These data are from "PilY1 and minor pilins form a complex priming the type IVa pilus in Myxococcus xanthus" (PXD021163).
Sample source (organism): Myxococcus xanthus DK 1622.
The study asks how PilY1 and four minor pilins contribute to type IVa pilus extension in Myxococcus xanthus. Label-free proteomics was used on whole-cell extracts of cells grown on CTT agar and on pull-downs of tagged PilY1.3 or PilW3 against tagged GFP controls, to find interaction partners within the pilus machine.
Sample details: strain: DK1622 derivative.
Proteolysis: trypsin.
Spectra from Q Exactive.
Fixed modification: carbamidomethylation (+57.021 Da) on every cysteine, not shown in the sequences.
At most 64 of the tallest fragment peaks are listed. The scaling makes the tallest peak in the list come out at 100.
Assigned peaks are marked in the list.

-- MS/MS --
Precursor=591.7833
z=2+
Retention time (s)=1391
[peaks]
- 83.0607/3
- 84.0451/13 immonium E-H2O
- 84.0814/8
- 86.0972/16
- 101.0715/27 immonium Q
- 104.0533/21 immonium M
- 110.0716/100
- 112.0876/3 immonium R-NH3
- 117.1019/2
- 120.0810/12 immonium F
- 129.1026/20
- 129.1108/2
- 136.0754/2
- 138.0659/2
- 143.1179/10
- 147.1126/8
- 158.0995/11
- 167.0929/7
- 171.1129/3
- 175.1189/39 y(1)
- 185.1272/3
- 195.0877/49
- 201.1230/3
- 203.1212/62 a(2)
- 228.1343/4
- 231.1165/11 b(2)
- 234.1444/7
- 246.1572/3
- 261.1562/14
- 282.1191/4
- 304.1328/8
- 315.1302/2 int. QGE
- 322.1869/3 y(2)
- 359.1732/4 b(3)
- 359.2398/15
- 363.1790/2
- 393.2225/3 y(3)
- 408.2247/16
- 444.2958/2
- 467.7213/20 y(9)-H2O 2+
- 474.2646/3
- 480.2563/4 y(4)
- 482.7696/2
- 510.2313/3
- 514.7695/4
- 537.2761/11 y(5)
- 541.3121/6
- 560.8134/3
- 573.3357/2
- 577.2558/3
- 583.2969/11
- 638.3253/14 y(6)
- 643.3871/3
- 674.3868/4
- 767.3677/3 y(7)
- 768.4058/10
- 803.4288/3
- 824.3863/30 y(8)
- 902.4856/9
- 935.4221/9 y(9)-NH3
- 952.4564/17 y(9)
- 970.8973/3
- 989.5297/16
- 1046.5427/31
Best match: MVQGETGSAFR (confidence 0.99)
PTMs: none
Elemental formula: C49H79N15O17S
Mass error: +1.8 ppm
Share of listed intensity explained: 41%
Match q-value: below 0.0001
Protein: Adventurous gliding motility protein AgmK (agmK, Q1D2V1)
Observed mass: 1181.552 Da
Order not shown by the fragments: M1-V2